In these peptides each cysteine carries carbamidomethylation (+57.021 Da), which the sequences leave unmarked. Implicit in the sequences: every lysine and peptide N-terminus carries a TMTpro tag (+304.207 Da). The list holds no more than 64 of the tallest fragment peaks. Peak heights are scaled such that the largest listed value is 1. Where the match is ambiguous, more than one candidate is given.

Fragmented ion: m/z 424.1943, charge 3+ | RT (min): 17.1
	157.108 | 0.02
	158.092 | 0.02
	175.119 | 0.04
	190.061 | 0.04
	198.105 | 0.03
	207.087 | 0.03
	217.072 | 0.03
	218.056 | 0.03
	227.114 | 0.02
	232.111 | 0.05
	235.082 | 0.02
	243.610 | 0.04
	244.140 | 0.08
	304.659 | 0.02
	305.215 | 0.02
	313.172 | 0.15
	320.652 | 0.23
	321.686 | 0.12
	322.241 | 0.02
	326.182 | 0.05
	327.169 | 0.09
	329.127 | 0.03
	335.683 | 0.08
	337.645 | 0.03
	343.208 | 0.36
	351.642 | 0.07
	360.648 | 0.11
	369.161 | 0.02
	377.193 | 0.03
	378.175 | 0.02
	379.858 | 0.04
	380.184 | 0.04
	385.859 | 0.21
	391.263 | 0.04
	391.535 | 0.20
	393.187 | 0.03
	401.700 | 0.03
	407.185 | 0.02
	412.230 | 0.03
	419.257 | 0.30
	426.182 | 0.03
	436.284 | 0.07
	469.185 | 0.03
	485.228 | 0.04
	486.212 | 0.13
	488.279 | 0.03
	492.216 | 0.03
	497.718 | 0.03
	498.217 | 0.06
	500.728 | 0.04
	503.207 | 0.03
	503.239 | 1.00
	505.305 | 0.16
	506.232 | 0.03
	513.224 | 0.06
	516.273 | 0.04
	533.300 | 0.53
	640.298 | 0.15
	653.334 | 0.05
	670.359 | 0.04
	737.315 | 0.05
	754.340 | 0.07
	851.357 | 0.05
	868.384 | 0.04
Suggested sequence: NNHCVS(+79.97)R - 0.99
Elemental formula: C41[13C]7H81N16[15N]2O18PS; Error: +0.0 ppm; Bonds covered: 4 of 6; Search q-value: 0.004; Taxon: Homo sapiens; Measured neutral mass: 1269.561 Da
Interpreted peaks:
y1-H2O 157.108
y1-NH3 158.092
y1 175.119
y2-H3PO4 244.140
intact tag 305.215
y5-H3PO4²⁺ 320.652
b3-NH3²⁺ 327.169
b3²⁺ 335.683
y3-H3PO4 343.208
a1 391.263
prec-H3PO4³⁺ 391.535
b4-NH3²⁺ 407.185
b1 419.257
y4-H3PO4 503.239
a2 505.305
b2-NH3 516.273
b2 533.300
y5-H3PO4 640.298
b3-NH3 653.334
b3 670.359
y6-H3PO4 754.340

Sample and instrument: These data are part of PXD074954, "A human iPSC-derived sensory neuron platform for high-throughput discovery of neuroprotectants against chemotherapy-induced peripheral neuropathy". This sample is of Homo sapiens origin. The sample: run type: fraction series; extract: Fe-NTA phosphopeptide enrichment; fraction: 19. The proteins were cleaved with trypsin. Tandem mass spectra were obtained on Orbitrap Ascend by means of HCD fragmentation.